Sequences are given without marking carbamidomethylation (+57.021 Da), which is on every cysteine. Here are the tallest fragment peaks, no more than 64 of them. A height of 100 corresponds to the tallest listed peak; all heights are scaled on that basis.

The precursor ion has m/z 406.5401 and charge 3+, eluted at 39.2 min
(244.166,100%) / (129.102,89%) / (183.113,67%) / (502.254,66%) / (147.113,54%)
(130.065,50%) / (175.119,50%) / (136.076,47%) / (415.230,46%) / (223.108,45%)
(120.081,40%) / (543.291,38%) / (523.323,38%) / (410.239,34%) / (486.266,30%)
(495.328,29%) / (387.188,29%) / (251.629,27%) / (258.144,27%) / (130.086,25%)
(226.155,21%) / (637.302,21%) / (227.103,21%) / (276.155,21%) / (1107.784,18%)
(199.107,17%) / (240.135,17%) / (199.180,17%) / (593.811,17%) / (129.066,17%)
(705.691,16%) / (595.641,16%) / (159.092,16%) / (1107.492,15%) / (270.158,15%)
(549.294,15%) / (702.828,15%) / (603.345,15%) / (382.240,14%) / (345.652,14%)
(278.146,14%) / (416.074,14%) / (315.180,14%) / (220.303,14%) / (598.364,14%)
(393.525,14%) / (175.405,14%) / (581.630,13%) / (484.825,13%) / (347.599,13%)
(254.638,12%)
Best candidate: KWWSSGAGNPK
Chance of being right: 99%
Mods: none; Monoisotopic mass: 1216.5989 Da; Explained intensity: 31%; Bonds covered: 6 of 10; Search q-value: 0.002; Protein match: Acyl-CoA dehydrogenase family member 11 (Acad11, Q80XL6); Location: 535-545; Protein's organism: Mus musculus; Neutral mass: 1216.598 Da
Ions assigned:
(244.166,100%) [y2] / (129.102,89%) [y1-H2O] / (183.113,67%) [?] / (502.254,66%) [?] / (147.113,54%) [y1]
(130.065,50%) [?] / (175.119,50%) [?] / (136.076,47%) [?] / (415.230,46%) [y4] / (223.108,45%) [?]
(120.081,40%) [?] / (543.291,38%) [y6] / (523.323,38%) [?] / (410.239,34%) [?] / (486.266,30%) [y5]
(495.328,29%) [?] / (387.188,29%) [?] / (251.629,27%) [?] / (258.144,27%) [?] / (130.086,25%) [y1-NH3]
(226.155,21%) [y2-H2O] / (637.302,21%) [?] / (227.103,21%) [?] / (276.155,21%) [?] / (1107.784,18%) [?]
(199.107,17%) [?] / (240.135,17%) [?] / (199.180,17%) [?] / (593.811,17%) [?] / (129.066,17%) [?]
(705.691,16%) [?] / (595.641,16%) [?] / (159.092,16%) [imm W] / (1107.492,15%) [?] / (270.158,15%) [?]
(549.294,15%) [?] / (702.828,15%) [?] / (603.345,15%) [?] / (382.240,14%) [?] / (345.652,14%) [?]
(278.146,14%) [?] / (416.074,14%) [?] / (315.180,14%) [b2] / (220.303,14%) [?] / (598.364,14%) [?]
(393.525,14%) [?] / (175.405,14%) [?] / (581.630,13%) [?] / (484.825,13%) [?] / (347.599,13%) [?]
(254.638,12%) [?]

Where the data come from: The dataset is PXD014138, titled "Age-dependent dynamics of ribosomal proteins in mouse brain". Taxon: Mus musculus. Ribosome-enriched fractions briefly run into 1D SDS gel, reduced (DTT), alkylated (iodoacetamide), in-gel trypsin digested; nano-LC on 500 mm x 75 µm C18 column (Ultimate 3000) with Orbitrap Fusion, DDA and DIA acquisition. Recorded for this sample: strain: CD-1 IGS. Protease: trypsin. Measurements were performed with Orbitrap Fusion as the instrument.